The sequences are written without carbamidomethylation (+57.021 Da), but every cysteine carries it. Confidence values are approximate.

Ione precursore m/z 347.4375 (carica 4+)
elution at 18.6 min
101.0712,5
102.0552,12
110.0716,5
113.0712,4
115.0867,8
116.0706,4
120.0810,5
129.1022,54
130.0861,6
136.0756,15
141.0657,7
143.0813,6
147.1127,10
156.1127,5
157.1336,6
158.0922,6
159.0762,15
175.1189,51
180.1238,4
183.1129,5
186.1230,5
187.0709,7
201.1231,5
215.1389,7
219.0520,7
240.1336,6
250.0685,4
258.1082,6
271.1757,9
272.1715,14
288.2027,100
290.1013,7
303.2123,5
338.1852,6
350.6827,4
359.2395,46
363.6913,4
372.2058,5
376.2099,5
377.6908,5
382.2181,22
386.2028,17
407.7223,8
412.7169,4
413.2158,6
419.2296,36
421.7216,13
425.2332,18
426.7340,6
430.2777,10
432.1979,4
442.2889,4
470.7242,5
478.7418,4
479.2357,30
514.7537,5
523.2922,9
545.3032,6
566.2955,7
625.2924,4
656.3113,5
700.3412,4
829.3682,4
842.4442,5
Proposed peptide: KQGKQ[Deamidated]EAADAALR
How sure: low
Runners-up: KQ[Deamidated]GKQEAADAALR (low)
The doubt is over which residue is modified.
Measured neutral mass: 1385.721 Da
Peak annotations (top candidate): [(101.0712, "Q immonium"), (102.0552, "E immonium"), (115.0867, "int. AA-CO"), (120.0810, "b2-H2O++"), (143.0813, "int. AA"), (158.0922, "y1-NH3"), (159.0762, "int. AD-CO"), (175.1189, "y1"), (180.1238, "y3++"), (186.1230, "int. GK"), (187.0709, "int. AD"), (240.1336, "b2-NH3"), (258.1082, "int. AAD"), (271.1757, "y2-NH3"), (288.2027, "y2"), (350.6827, "b6++"), (359.2395, "y3"), (377.6908, "b7-NH3++"), (386.2028, "b7++"), (412.7169, "b8-H2O++"), (421.7216, "b8++"), (430.2777, "y4"), (470.7242, "b9-NH3++"), (479.2357, "b9++"), (514.7537, "b10++"), (545.3032, "y5"), (842.4442, "b8")]

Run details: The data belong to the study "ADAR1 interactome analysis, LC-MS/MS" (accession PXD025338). The biological material was derived from Homo sapiens. Recorded for this sample: strain: HEK-293T; material: cells. Cleaved with trypsin. Data were collected with HCD fragmentation on Q Exactive.